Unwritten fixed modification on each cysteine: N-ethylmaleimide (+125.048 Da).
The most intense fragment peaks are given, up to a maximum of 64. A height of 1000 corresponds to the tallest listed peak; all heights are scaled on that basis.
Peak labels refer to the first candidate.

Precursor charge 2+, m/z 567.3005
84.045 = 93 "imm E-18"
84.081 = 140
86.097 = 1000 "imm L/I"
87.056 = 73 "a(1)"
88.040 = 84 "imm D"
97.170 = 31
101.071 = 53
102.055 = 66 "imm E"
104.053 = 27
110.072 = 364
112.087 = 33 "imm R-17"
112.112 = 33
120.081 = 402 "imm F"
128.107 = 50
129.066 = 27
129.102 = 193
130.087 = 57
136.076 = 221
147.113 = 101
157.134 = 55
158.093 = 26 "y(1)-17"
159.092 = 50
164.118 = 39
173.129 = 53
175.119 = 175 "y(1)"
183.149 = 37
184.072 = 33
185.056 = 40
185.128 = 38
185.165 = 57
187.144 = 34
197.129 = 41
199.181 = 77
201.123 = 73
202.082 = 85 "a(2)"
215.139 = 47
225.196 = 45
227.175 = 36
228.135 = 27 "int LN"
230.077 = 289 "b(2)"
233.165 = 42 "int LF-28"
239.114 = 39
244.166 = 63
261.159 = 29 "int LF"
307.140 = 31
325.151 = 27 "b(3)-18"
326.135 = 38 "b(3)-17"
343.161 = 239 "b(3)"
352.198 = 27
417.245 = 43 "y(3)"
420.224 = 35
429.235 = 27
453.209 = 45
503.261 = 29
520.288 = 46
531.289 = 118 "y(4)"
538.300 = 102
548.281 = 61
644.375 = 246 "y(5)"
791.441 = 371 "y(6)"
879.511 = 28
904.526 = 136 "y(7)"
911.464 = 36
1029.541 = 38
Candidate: NDLFLNLER - 99%
Modified residues: none
Chemical formula: C50H80N14O16
Monoisotopic mass: 1132.5877 Da
Precursor mass error: -1.1 ppm
Matched intensity: 58%
Order not fixed by the main ion series: N1-D2, L7-E8

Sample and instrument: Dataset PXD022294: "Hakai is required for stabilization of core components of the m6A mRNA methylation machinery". The sample was prepared from Drosophila melanogaster. Recorded for this sample: strain: S2R+; material: cells; genotype: control knockdown (lacZ dsRNA). Proteins were digested with trypsin. Acquisition details: instrument Q Exactive Plus, fragmentation HCD.